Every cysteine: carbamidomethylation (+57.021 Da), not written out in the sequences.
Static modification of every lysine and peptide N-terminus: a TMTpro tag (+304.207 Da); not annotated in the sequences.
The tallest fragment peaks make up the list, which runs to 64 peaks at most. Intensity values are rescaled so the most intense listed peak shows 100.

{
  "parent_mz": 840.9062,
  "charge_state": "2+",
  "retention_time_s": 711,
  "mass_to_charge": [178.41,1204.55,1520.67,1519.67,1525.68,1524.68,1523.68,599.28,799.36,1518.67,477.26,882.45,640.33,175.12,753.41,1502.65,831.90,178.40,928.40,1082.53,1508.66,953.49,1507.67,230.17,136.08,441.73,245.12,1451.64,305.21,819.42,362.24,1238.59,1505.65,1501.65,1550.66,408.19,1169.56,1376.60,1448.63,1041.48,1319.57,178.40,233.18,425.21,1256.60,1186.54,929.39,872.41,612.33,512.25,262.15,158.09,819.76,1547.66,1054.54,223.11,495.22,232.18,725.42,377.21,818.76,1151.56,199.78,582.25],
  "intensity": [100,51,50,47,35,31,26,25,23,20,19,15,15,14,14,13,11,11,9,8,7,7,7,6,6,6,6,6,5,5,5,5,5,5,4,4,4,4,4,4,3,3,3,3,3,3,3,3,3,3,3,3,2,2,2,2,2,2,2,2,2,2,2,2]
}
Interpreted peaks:
* 175.12 = y(1)
* 262.15 = y(2)
* 425.21 = y(3)
* 512.25 = y(4)
* 599.28 = y(5)
* 799.36 = y(7)
* 928.40 = y(8)
* 1041.48 = y(9)
* 1204.55 = y(10)
* 1319.57 = y(11)
* 362.24 = b(1)
* 477.26 = b(2)
* 640.33 = b(3)
* 753.41 = b(4)
* 882.45 = b(5)
* 953.49 = b(6)
* 1082.53 = b(7)
* 1169.56 = b(8)
* 1256.60 = b(9)
* 158.09 = y(1)-NH3
* 245.12 = y(2)-NH3
* 408.19 = y(3)-NH3
* 495.22 = y(4)-NH3
* 582.25 = y(5)-NH3
* 1186.54 = y(10)-H2O
* 1151.56 = b(8)-H2O
* 1238.59 = b(9)-H2O
* 612.33 = a(3)
* 725.42 = a(4)
* 1054.54 = a(7)
* 831.90 = prec-H2O 2+
* 136.08 = immonium Y
* 305.21 = cleaved tag
First choice: GDYIEAESSYSR
Confidence: 99%
PTMs: only the fixed ones | Monoisotopic mass: 1679.7963 Da | Backbone bonds with an ion: 11 of 11 | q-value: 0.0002 | Organism: Homo sapiens | Observed mass: 1679.798 Da | Residues whose order the peaks leave open: none

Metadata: Species: Homo sapiens. Proteins were cut into peptides with trypsin. The instrument was Orbitrap Fusion Lumos, and the fragmentation method was HCD.